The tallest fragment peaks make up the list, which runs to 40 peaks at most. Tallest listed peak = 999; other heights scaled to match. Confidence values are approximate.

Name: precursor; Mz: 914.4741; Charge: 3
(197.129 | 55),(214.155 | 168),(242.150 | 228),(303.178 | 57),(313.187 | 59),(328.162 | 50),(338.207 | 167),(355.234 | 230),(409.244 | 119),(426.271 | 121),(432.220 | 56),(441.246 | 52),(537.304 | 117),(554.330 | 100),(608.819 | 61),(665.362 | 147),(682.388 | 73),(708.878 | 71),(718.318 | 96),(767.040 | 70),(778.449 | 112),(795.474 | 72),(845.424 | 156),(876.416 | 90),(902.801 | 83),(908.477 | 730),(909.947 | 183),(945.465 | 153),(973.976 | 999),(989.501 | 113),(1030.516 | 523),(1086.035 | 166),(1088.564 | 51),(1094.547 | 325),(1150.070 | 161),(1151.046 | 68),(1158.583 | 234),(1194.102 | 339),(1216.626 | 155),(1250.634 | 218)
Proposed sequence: QLLAQQLGAESADSIGAVLNSKDEQR, probability 0.99
Modifications: none | Formula: C114H193N35O43 | Precursor error: +0.5 ppm | Bond coverage: 17 of 25 | Neutral mass: 2740.400 Da
Ion assignments:
(197.129 | 55) "unassigned",(214.155 | 168) "a2",(242.150 | 228) "b2",(303.178 | 57) "y2",(313.187 | 59) "int LAQ",(328.162 | 50) "int AQQ",(338.207 | 167) "b3-NH3",(355.234 | 230) "b3",(409.244 | 119) "b4-NH3",(426.271 | 121) "b4",(432.220 | 56) "y3",(441.246 | 52) "int LAQQ",(537.304 | 117) "b5-NH3",(554.330 | 100) "b5",(608.819 | 61) "y11++",(665.362 | 147) "y12++",(682.388 | 73) "b6",(708.878 | 71) "y13++",(718.318 | 96) "unassigned",(767.040 | 70) "unassigned",(778.449 | 112) "b7-NH3",(795.474 | 72) "b7",(845.424 | 156) "y16++",(876.416 | 90) "y7",(902.801 | 83) "unassigned",(908.477 | 730) "parent-H2O+++",(909.947 | 183) "y17++",(945.465 | 153) "y18++",(973.976 | 999) "y19++",(989.501 | 113) "y8",(1030.516 | 523) "y20++",(1086.035 | 166) "y21-NH3++",(1088.564 | 51) "y9",(1094.547 | 325) "y21++",(1150.070 | 161) "y22-NH3++",(1151.046 | 68) "unassigned",(1158.583 | 234) "y22++",(1194.102 | 339) "y23++",(1216.626 | 155) "y11",(1250.634 | 218) "y24++"

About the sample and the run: Experimental condition: run type: standard. The fragmentation method was HCD. Source: synthetic peptides.